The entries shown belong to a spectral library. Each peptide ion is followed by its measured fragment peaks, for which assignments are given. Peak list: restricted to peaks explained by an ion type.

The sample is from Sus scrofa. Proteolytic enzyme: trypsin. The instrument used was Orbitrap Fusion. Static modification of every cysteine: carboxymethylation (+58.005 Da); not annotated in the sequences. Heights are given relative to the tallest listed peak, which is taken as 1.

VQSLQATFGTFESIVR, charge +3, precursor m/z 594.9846
mz[173.128] = 0.099 = internal-SL-CO
mz[175.119] = 0.178 = y1
mz[201.123] = 0.116 = internal-SL
mz[211.107] = 0.190 = b2-NH3
mz[221.129] = 0.142 = internal-TF-CO
mz[228.134] = 0.411 = b2
mz[249.125] = 0.089 = internal-TF
mz[274.189] = 0.142 = y2
mz[277.117] = 0.081 = internal-FE
mz[329.184] = 0.141 = internal-QSL
mz[387.270] = 0.086 = y3
mz[410.242] = 0.087 = b4-H2O
mz[445.741] = 0.183 = y8-H2O(2+)
mz[474.305] = 0.644 = y4
mz[556.311] = 0.157 = b5
mz[603.348] = 0.756 = y5
mz[627.349] = 0.111 = b6
mz[710.385] = 0.216 = b7-H2O
mz[728.395] = 0.090 = b7
mz[750.416] = 0.724 = y6
mz[851.464] = 0.378 = y7
mz[890.476] = 0.408 = y8-H2O
mz[908.486] = 1.000 = y8
mz[1037.544] = 0.354 = y9-H2O
mz[1055.555] = 0.421 = y9
mz[1138.592] = 0.200 = y10-H2O
mz[1209.629] = 0.193 = y11-H2O
Estimated probability: 0.99

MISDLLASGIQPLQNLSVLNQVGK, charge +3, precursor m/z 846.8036
mz[204.134] = 0.204 = y2
mz[217.137] = 0.317 = a2
mz[245.131] = 0.120 = b2
mz[303.204] = 0.118 = y3
mz[316.150] = 0.146 = internal-ISD
mz[339.204] = 0.254 = internal-IQP
mz[429.237] = 0.149 = internal-ISDL
mz[447.191] = 0.251 = b4
mz[453.244] = 0.160 = internal-PLQN
mz[545.306] = 0.332 = y5
mz[560.276] = 0.277 = b5
mz[566.332] = 0.148 = internal-PLQNL
mz[658.390] = 0.436 = y6
mz[673.360] = 0.237 = b6
mz[705.412] = 0.399 = y13(2+)
mz[744.400] = 0.161 = b7
mz[757.452] = 0.278 = y7
mz[760.437] = 0.120 = y14-H2O(2+)
mz[760.932] = 0.141 = y14-NH3(2+)
mz[844.490] = 1.000 = y8
mz[870.449] = 0.181 = b9-H2O
mz[888.456] = 0.220 = b9
mz[957.571] = 0.292 = y9
mz[1001.536] = 0.212 = b10
mz[1071.615] = 0.485 = y10
mz[1129.595] = 0.206 = b11
mz[1182.640] = 0.181 = y11-NH3
mz[1199.674] = 0.312 = y11
mz[1392.786] = 0.166 = y13-NH3
mz[1409.814] = 0.612 = y13
Estimated probability: 0.99

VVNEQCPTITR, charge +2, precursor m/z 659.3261
mz[171.149] = 0.765 = a2
mz[175.119] = 0.322 = y1
mz[199.143] = 0.243 = b2
mz[587.353] = 0.688 = y5
mz[748.367] = 1.000 = y6
mz[876.422] = 0.683 = y7
mz[1005.472] = 0.289 = y8
mz[1119.511] = 0.866 = y9
Estimated probability: 0.99